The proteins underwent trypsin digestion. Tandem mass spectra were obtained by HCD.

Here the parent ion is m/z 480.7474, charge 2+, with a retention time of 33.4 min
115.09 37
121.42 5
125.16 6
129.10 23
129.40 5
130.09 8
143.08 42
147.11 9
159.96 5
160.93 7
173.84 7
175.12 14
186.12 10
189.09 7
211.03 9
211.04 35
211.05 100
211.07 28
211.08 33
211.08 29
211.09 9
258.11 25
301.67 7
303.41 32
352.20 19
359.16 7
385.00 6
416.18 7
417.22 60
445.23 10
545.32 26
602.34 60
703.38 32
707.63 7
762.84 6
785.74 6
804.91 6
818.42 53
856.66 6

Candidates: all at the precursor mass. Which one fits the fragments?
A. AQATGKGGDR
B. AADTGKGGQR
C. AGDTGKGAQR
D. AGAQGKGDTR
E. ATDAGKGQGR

Option B, AADTGKGGQR. Matched b and y ion counts: 2 for A, 13 for B, 2 for C, 2 for D and 8 for E.

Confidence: 0.99
Fragment matches: 417.22: y4+; 602.34: y6+; 818.42: y8+; 143.08: b2+; 115.09: a2+; 703.38: y7+; 545.32: y5+; 258.11: b3+; 352.20: y7++; 175.12: y1+; 445.23: y9++; 186.12: int GK; 416.18: b5+; 301.67: y6++; 359.16: b4+